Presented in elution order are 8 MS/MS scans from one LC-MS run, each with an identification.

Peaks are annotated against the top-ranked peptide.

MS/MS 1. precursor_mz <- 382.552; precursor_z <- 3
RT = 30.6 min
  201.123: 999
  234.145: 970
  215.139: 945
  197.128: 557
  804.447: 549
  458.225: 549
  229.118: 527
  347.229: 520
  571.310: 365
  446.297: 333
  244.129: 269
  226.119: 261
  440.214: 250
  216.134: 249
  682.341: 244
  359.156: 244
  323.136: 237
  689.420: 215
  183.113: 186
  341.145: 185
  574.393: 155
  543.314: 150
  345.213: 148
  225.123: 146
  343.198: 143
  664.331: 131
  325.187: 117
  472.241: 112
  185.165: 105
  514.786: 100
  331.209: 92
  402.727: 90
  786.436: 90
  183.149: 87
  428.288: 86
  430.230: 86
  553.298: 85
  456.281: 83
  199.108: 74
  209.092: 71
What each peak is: y2 = 234.145; y3 = 347.229; y4 = 446.297; y5 = 574.393; y6 = 689.420; y6^2 = 345.213; y7 = 804.447; y7^2 = 402.727; b2 = 229.118; y2-18 = 216.134; y4-18 = 428.288; y4-17^2 = 215.139; y7-18 = 786.436; y9-18^2 = 514.786; b6-18 = 682.341; a2 = 201.123; internal DK = 244.129; internal DKV = 343.198; internal DDK = 359.156; internal DKVI = 456.281; internal DDKV = 458.225; internal IDDK = 472.241
Plausible peptides:
1. VEIDDKVISK [99%]
Modifications: none; Formula: C50H88N12O18

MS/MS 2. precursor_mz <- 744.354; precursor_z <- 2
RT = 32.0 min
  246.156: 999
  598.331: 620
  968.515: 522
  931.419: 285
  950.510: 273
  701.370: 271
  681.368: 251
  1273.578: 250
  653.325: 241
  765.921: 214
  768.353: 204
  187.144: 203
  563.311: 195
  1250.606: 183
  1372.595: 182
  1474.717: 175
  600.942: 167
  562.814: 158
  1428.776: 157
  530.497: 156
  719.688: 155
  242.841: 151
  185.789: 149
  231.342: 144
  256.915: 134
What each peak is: y5 = 653.325; y6 = 768.353; y7 = 931.419; y11 = 1273.578; a2 = 187.144
Plausible peptides:
1. ITGGLDYDNQTYK [90%]
Modifications: none; Formula: C65H98N16O24

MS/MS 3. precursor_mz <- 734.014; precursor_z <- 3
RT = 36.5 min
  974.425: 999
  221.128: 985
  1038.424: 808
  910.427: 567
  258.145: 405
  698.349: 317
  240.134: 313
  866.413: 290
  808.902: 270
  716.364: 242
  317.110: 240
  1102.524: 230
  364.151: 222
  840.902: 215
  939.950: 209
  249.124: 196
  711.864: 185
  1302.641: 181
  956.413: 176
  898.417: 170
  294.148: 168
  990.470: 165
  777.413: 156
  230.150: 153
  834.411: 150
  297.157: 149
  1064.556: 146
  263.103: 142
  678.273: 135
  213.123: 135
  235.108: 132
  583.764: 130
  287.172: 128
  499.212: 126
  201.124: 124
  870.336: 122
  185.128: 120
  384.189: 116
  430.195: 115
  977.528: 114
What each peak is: y2 = 294.148; y7 = 870.336; y9 = 1038.424; y10^2 = 583.764; y16^2 = 840.902; y17^2 = 898.417; b3 = 258.145; b9 = 834.411; y6-64 = 678.273; y9-64 = 974.425; y10-64 = 1102.524; y12-64 = 1302.641; y16-64^2 = 808.902; y17-64^2 = 866.413; b3-18 = 240.134; a3 = 230.150; internal PAQ = 297.157; internal DSGG = 317.110; internal TFD = 364.151
Plausible peptides:
1. GVTFDSGGISLKPAQGM(+15.99)DEM(+15.99)K [90%]
Modifications: oxidation on M17 and oxidation on M20; Formula: C92H150N24O34S2

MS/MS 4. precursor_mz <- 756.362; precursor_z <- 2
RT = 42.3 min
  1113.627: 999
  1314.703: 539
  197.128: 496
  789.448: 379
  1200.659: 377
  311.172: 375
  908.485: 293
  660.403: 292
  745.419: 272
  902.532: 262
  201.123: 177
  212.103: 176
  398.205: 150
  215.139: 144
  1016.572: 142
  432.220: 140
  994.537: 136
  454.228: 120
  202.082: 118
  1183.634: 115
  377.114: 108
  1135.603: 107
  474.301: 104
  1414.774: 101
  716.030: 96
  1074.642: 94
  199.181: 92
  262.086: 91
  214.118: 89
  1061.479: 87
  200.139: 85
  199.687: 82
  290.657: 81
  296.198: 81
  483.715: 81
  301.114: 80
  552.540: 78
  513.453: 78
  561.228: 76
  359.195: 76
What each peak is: y3 = 432.220; y6 = 745.419; y7 = 908.485; y9 = 1135.603; b2 = 262.086; b3 = 377.114
Plausible peptides:
1. M(+15.99)NDNLYSLIEQR [90%]
Modifications: oxidation on M1; Formula: C63H102N18O23S

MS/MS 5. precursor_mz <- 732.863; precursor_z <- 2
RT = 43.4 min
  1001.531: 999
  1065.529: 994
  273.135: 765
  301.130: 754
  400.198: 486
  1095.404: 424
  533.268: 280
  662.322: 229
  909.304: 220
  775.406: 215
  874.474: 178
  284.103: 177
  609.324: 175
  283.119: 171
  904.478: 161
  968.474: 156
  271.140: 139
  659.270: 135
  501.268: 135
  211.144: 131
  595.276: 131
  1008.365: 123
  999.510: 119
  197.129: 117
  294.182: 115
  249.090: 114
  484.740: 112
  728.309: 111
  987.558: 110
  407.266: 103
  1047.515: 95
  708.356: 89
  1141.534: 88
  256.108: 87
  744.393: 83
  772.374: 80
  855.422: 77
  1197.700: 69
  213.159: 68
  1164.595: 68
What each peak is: y5 = 659.270; y8 = 968.474; y8^2 = 484.740; y9 = 1065.529; y9^2 = 533.268; y10 = 1164.595; b2 = 301.130; b3 = 400.198; y5-64 = 595.276; y6-64 = 708.356; y8-64 = 904.478; y9-64 = 1001.531; y9-18 = 1047.515; y9-64^2 = 501.268; b2-18 = 283.119; b2-17 = 284.103; a2 = 273.135; internal VP = 197.129; internal VI = 213.159; internal VPP = 294.182; internal PPVI = 407.266; internal PPVISD = 609.324
Plausible peptides:
1. NWVPPVISDYM(+15.99)K [90%]
Modifications: oxidation on M11; Formula: C68H101N15O19S
Likely co-fragmented peptide: AADKSVELNAPLIVISQSGGAR/3 at m/z 732.74, with y7 = 662.322; y8 = 775.406; y9 = 874.474; y10 = 987.558; b10 = 999.510; y12 = 1197.700

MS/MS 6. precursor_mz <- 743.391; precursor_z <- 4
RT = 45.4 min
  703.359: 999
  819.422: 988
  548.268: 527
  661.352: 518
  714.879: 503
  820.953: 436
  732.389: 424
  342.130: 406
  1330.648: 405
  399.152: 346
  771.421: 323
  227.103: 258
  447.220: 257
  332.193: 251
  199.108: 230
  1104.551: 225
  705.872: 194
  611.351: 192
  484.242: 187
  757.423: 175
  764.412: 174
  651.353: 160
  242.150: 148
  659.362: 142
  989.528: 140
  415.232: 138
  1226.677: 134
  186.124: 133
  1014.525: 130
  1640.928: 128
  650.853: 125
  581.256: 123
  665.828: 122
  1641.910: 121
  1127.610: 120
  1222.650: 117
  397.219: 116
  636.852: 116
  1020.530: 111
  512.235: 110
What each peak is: y3 = 332.193; y4 = 447.220; y5 = 548.268; y6 = 661.352; y7 = 732.389; y8 = 819.422; y10 = 989.528; y11 = 1104.551; y13 = 1330.648; y13^2 = 665.828; b5 = 415.232; b7 = 611.351; b13^2 = 650.853; b14^2 = 714.879; b15^2 = 771.421; b16^2 = 820.953; y19-18^2 = 1014.525; b5-18 = 397.219; b14-18^2 = 705.872; internal GK = 186.124; internal PE-28 = 199.108; internal PE = 227.103; internal IQ = 242.150; internal PED = 342.130; internal PEDG = 399.152; internal PEDGL = 512.235; b13^2 M+1 = 651.353
Plausible peptides:
1. AGTGKPVKEGDFIQLVPEDGLSALTDNAK [99%]
Modifications: none; Formula: C130H212N34O45

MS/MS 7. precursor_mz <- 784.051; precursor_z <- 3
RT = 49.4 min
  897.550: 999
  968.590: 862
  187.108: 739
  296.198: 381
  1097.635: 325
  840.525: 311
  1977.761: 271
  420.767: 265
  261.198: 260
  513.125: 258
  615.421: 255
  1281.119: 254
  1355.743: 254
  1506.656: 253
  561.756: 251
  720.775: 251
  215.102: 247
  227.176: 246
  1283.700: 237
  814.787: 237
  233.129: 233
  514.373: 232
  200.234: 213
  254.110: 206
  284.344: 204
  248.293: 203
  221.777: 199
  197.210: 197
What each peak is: y4 = 514.373; y5 = 615.421; y7 = 840.525; y7^2 = 420.767; y8 = 897.550; y9 = 968.590; y10 = 1097.635; y11 = 1283.700; b2 = 215.102; a2 = 187.108; internal LL = 227.176
Plausible peptides:
1. DVAESSM(+15.99)PYAWEAGPQTLLLR [90%]
Modifications: oxidation on M7; Formula: C104H160N26O34S

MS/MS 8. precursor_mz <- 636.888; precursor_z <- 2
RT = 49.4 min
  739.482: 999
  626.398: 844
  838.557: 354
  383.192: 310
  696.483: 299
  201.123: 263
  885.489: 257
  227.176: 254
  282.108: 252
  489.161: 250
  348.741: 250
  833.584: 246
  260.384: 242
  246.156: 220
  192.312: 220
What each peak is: y2 = 246.156; y6 = 626.398; y7 = 739.482; y8 = 838.557; internal SI = 201.123; internal LL = 227.176
Plausible peptides:
1. ASIYVLGPLLAR [90%]
Modifications: none; Formula: C60H101N15O15

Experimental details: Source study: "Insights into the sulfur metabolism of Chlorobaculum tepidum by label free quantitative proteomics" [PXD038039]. Sample: Chlorobaculum tepidum TLS. Sample details: material: extracellular sulfur globules; time: 40 hours post incubation. Proteins were subjected to digestion with trypsin. The fragments were produced by HCD.